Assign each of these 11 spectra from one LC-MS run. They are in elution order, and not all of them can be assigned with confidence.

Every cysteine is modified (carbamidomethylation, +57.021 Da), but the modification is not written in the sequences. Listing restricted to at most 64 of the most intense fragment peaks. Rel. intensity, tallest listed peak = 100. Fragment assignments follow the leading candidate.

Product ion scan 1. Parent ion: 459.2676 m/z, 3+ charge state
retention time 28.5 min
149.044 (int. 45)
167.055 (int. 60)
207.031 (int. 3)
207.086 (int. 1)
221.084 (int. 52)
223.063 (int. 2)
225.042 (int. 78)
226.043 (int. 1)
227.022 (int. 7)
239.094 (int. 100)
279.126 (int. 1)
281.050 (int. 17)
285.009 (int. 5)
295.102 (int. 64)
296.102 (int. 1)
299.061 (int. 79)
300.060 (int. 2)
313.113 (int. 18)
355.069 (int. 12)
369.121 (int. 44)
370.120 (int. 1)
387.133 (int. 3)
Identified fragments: no assignments
Best match: [+42.0106]-MTAMRTVLIGIK
Match confidence: 0.30
Next best: MTAMRTVLIGIK[+42.0106], 0.05; none of these, 0.65
Same sequence; the site is what is uncertain.
Precursor neutral mass: 1374.781 Da

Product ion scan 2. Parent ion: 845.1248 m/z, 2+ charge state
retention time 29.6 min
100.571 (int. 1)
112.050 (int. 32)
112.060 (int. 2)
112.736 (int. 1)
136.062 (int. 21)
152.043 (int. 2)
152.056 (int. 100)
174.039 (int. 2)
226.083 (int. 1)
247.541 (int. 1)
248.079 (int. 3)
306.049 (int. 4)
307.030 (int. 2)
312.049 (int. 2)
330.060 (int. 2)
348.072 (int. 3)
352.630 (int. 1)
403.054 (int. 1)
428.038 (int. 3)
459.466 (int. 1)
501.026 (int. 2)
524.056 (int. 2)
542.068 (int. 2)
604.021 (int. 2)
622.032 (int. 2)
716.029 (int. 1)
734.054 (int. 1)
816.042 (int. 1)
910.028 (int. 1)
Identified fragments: no assignments
Best match: no reliable match
Precursor neutral mass: 1688.235 Da

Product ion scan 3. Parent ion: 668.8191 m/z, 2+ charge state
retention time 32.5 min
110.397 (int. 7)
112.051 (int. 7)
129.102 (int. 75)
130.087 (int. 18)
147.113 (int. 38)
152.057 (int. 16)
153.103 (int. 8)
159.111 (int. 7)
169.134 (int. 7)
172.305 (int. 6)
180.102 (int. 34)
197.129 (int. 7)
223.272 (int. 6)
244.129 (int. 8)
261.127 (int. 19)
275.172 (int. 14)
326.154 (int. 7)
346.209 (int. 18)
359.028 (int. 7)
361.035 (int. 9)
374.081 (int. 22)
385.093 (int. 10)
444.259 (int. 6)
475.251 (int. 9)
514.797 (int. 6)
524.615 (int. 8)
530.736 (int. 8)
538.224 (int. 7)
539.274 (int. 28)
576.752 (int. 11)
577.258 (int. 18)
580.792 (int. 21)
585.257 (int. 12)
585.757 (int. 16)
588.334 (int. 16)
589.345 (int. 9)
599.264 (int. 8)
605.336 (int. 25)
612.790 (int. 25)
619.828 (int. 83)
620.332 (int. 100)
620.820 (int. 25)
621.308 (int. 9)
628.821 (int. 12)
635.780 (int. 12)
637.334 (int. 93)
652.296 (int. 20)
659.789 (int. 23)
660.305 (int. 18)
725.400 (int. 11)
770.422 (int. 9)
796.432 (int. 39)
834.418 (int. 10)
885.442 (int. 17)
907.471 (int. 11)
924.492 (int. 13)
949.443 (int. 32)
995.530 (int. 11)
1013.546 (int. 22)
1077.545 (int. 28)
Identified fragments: no assignments
Best match: unidentified
Precursor neutral mass: 1335.624 Da

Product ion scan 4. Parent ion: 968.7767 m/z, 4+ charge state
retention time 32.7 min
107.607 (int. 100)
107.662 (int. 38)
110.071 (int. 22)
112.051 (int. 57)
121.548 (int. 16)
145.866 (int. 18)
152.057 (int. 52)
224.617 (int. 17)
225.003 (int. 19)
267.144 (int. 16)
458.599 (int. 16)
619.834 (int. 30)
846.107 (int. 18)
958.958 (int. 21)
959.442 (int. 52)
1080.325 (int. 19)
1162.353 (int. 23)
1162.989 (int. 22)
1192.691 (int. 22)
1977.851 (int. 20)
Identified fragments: no assignments
Best match: unidentified
Precursor neutral mass: 3871.078 Da

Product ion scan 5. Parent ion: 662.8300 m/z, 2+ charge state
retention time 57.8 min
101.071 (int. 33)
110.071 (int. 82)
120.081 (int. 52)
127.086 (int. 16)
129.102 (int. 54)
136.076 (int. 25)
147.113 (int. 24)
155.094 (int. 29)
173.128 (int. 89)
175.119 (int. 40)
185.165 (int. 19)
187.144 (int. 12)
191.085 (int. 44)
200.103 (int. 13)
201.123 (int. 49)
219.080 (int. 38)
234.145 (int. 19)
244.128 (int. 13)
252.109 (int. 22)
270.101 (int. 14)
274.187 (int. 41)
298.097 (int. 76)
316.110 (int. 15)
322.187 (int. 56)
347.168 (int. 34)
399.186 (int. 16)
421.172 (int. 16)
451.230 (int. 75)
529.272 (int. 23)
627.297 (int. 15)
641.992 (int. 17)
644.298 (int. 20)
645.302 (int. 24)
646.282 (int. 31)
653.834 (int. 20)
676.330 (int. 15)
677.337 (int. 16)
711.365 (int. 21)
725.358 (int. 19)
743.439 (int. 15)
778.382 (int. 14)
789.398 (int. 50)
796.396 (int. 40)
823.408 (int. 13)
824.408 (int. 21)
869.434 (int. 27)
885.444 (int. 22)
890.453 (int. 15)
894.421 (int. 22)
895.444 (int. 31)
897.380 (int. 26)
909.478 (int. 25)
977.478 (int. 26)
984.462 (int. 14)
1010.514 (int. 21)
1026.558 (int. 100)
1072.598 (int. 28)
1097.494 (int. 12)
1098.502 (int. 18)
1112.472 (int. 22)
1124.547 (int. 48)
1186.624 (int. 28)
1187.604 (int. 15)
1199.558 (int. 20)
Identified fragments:
147.113  y1 +K
234.145  y2 +S
789.398  y7
890.453  y8 +T
977.478  y9 +S
1124.547  y10 +F
201.123  b2 +TV
129.102  y1-18
173.128  a2
653.834  precursor-18^2
120.081  immonium F
Best match: TVFSTPDTEISK
Match confidence: 0.80
Next best: none of these, 0.20
Precursor neutral mass: 1323.645 Da
Probably co-isolated: M[+15.9949]ATIDKLTNDGTYSNLSK (3+), giving b2 219.080, b6 676.330, y6 711.365, y8 869.434, y9 984.462, y10 1098.502, y11 1199.558

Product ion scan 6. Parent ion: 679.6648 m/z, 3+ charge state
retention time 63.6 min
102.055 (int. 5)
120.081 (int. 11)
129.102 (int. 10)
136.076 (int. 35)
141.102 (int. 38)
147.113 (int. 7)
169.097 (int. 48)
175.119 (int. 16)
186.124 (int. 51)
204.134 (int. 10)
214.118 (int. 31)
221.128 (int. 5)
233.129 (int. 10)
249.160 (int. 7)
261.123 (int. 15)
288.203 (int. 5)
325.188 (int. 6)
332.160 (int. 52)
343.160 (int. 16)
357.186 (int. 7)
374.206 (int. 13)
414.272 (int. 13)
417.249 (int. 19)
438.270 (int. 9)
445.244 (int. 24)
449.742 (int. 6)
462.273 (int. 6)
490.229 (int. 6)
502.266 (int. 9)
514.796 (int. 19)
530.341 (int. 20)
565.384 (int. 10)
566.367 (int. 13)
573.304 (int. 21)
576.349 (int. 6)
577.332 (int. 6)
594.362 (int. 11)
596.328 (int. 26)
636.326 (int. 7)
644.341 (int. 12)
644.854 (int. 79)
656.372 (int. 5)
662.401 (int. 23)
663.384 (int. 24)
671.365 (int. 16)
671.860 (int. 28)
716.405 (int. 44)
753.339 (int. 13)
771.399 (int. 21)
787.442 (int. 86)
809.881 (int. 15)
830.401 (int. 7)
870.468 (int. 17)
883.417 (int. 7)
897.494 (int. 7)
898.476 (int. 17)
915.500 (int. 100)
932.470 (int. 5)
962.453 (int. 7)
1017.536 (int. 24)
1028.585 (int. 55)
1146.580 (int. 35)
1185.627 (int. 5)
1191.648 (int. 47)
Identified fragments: no assignments
Best match: no reliable match
Precursor neutral mass: 2035.973 Da
A peptide near this m/z would explain some peaks: NVEFVDQNPIGK (2+), giving y1 147.113, y2 204.134, b2 214.118, b3 343.160, y4 414.272, b4 490.229, y6 656.372, y7 771.399, y8 870.468, y9 1017.536, y10 1146.580

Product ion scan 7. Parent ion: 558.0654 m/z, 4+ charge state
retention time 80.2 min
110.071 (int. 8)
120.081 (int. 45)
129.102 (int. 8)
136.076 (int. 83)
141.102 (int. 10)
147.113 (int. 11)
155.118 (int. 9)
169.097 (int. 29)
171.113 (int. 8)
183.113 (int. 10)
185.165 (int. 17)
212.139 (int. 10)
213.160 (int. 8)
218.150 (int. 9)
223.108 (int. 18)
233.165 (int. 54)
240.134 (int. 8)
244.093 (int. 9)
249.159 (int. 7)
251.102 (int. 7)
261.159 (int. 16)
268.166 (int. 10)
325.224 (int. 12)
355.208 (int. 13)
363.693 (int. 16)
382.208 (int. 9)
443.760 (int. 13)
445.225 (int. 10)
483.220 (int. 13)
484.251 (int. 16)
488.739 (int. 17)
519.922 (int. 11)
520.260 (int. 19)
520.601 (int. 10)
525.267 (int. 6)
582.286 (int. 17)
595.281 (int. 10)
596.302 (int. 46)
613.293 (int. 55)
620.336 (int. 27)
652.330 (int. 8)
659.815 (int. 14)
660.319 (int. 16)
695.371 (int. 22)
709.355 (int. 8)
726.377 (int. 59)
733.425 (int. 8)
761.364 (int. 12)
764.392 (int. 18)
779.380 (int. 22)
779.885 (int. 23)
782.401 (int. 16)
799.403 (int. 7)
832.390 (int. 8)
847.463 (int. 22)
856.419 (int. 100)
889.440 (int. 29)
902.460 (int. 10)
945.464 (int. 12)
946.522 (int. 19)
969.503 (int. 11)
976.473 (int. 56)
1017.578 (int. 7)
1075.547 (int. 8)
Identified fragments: no assignments
Best match: no reliable match
Precursor neutral mass: 2228.232 Da

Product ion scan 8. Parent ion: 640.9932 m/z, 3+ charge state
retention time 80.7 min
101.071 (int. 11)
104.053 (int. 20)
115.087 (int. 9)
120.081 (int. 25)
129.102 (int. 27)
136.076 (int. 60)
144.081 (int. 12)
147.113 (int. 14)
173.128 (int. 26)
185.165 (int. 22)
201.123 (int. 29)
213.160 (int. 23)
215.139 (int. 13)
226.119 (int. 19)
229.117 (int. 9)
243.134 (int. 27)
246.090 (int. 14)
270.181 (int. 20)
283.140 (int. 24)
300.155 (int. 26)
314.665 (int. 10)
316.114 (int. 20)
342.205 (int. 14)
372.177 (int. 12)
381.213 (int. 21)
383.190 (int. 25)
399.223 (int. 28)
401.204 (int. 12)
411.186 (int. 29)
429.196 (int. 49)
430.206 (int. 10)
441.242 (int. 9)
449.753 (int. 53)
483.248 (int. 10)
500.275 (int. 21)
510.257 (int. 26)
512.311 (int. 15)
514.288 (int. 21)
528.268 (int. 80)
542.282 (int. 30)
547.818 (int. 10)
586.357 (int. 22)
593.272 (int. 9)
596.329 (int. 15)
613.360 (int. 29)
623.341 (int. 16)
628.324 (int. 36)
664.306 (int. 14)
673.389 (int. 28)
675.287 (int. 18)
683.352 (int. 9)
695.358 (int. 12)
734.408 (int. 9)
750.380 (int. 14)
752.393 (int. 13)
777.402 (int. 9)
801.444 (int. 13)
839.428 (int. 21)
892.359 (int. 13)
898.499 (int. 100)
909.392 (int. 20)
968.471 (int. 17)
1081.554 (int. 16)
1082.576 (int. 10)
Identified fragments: no assignments
Best match: unknown
Precursor neutral mass: 1919.958 Da
A peptide near this m/z would explain some peaks: MNPGQFYALPQSPQTLK (3+), giving y1 147.113, b2 246.090, y5 586.357, y6 673.389, y7 801.444, y8 898.499, b8 909.392

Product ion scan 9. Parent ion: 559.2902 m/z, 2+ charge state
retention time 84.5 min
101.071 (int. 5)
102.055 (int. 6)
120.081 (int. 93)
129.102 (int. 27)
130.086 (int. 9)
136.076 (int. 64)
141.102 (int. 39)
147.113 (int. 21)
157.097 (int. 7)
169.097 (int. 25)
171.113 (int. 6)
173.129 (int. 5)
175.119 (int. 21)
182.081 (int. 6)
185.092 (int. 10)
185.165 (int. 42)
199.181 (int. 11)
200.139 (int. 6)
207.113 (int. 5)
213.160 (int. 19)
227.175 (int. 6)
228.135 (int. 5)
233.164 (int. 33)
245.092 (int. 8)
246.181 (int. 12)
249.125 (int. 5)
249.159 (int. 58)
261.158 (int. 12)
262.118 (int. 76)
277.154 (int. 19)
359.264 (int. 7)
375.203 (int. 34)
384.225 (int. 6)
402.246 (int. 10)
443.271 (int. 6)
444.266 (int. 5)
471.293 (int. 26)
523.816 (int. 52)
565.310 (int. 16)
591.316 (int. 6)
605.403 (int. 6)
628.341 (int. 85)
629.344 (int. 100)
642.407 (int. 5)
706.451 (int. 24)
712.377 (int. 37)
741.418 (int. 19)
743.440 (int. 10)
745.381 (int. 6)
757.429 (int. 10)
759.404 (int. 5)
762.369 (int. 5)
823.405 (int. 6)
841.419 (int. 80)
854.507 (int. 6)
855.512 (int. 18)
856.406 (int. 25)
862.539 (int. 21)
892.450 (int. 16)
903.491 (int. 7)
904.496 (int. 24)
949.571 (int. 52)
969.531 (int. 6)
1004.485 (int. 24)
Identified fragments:
175.119  y1 +R
402.246  y3 +QV
565.310  y4 +Y
712.377  y5 +F
841.419  y6 +E
1004.485  y7 +Y
277.154  b2 +LY
823.405  y6-18
249.159  a2
101.071  immonium Q
102.055  immonium E
120.081  immonium F
136.076  immonium Y
Best match: LYEFYQVR
Match confidence: 0.95
Next best: none found
Matched intensity: 31% | Precursor neutral mass: 1116.566 Da | Order not fixed by the main ion series: Q6-V7

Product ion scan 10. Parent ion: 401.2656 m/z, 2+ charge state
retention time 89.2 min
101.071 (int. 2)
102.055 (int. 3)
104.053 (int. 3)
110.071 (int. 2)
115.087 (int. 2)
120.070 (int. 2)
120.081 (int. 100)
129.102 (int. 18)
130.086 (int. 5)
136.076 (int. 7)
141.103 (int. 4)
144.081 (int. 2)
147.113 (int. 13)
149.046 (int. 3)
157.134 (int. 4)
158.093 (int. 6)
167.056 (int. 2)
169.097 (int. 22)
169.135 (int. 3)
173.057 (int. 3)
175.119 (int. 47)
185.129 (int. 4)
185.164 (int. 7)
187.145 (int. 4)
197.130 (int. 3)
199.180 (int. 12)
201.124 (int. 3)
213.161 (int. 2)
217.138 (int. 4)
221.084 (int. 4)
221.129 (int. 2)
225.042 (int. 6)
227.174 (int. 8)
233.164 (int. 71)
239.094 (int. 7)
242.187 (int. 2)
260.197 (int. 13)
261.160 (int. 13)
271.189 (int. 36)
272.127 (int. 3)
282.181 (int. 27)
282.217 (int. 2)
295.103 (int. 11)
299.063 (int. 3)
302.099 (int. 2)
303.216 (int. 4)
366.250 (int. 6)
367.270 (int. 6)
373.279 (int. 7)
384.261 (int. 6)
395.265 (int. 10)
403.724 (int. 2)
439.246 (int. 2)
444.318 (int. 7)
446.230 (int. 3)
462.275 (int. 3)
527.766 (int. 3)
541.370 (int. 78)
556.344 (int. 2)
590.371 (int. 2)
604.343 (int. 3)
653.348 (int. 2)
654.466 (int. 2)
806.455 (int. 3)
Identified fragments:
147.113  y1 +K
260.197  y2 +L
373.279  y3 +I
444.318  y4 +A
541.370  y5 +P
271.189  y5^2
261.160  b2 +FL
129.102  y1-18
130.086  y1-17
242.187  y2-18
233.164  a2
141.103  int. PA-28
157.134  int. AI-28
169.097  int. PA
185.129  int. AI
199.180  int. IL-28
227.174  int. IL
282.181  int. LPA
395.265  int. LPAI
120.081  immonium F
Best match: FLPAILK
Match confidence: 0.95
Next best: none found
Matched intensity: 70% | Precursor neutral mass: 800.517 Da | Order not fixed by the main ion series: F1-L2

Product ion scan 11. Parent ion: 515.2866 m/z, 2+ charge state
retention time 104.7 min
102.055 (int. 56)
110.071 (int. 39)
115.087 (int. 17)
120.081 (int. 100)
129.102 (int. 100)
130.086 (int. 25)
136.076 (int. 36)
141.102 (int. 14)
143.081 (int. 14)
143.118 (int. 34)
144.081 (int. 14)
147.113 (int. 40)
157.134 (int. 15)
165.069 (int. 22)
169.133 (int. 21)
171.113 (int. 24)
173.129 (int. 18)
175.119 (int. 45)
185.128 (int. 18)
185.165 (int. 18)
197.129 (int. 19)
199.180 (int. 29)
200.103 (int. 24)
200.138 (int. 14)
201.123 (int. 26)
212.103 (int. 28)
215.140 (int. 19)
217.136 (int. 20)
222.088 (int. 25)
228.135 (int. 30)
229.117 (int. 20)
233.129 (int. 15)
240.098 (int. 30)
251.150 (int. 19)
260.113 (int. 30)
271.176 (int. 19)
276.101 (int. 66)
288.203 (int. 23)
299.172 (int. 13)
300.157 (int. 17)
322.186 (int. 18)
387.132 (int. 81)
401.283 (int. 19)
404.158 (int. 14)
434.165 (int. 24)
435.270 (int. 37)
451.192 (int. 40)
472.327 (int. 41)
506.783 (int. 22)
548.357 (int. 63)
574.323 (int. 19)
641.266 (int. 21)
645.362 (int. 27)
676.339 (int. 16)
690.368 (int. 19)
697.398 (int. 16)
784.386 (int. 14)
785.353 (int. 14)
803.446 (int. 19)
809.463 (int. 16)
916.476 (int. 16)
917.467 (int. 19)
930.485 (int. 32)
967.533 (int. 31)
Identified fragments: no assignments
Best match: unassigned
Precursor neutral mass: 1028.559 Da

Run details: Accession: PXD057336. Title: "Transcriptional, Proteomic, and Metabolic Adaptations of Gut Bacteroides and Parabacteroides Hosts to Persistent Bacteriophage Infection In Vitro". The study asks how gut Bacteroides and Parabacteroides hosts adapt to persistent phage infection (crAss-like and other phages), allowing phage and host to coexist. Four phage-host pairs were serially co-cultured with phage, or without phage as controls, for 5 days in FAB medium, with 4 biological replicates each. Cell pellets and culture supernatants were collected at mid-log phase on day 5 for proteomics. Peptides were generated by digestion with trypsin. Mass spectrometer: Orbitrap Exploris 480. Fragmentation method: HCD.